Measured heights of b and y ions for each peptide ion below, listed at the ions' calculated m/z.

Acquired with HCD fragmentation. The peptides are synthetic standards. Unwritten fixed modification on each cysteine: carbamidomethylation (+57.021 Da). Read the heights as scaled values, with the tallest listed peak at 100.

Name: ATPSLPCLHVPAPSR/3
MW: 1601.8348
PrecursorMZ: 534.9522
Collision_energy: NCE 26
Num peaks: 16
173.092 20 b2
175.119 1 y1
264.150 6 y5²⁺
313.685 1 y6²⁺
359.204 3 y3
382.214 3 y7²⁺
430.241 1 y4
527.294 85 y5
567.298 72 y10²⁺
623.840 23 y11²⁺
626.362 10 y6
667.356 32 y12²⁺
715.882 100 y13²⁺
763.421 7 y7
876.505 4 y8
1133.588 9 y10

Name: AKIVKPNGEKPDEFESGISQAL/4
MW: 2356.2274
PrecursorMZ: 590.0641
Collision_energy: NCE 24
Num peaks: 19
132.102 52 y1
200.139 12 b2
203.139 43 y2
313.187 4 b9³⁺
313.223 4 b3
331.198 3 y3
412.292 4 b4
418.230 3 y4
561.630 8 b15³⁺
609.648 98 b17³⁺
647.342 53 b18³⁺
676.353 41 b19³⁺
719.039 16 b20³⁺
777.420 5 b14²⁺
841.941 8 b15²⁺
885.457 5 b16²⁺
913.968 100 b17²⁺
970.510 29 b18²⁺
1014.026 11 b19²⁺

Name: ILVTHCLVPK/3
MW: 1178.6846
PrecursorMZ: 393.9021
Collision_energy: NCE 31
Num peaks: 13
147.113 21 y1
227.175 9 b2
244.166 100 y2
343.234 4 y3
377.207 28 y6²⁺
427.731 34 y7²⁺
456.318 2 y4
477.266 18 y8²⁺
533.807 12 y9²⁺
616.349 16 y5
724.381 16 b6
753.408 15 y6
854.455 18 y7

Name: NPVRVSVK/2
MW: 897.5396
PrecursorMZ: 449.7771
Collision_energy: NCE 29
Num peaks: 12
147.113 52 y1
212.103 4 b2
246.181 12 y2
327.190 6 b6²⁺
333.213 4 y3
392.756 100 y7²⁺
467.272 6 b4
588.383 15 y5
653.373 18 b6
687.451 13 y6
752.441 44 b7
784.504 13 y7

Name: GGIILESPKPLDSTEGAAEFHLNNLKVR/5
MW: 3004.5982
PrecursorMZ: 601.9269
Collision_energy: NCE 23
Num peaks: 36
115.050 2 b2
175.119 3 y1
228.134 43 b3
274.187 1 y2
341.218 28 b4
402.282 2 y3
447.586 4 y11³⁺
454.302 10 b5
471.265 3 y12³⁺
490.272 10 y13³⁺
497.301 5 y8²⁺
533.286 6 y14³⁺
566.969 6 y15³⁺
570.835 9 y9²⁺
583.345 3 b6
595.980 5 y16³⁺
634.322 13 y17³⁺
635.357 10 y10²⁺
670.377 2 b7
670.875 25 y11²⁺
704.367 10 y19³⁺
706.394 13 y12²⁺
734.905 100 y13²⁺
743.452 3 y6
747.066 4 y20³⁺
779.417 12 y21³⁺
797.920 2 b16²⁺
799.426 38 y14²⁺
808.427 28 y22³⁺
849.950 8 y15²⁺
851.442 25 y23³⁺
856.536 2 y7
889.136 6 y24³⁺
893.466 5 y16²⁺
950.979 2 y17²⁺
1056.048 6 y19²⁺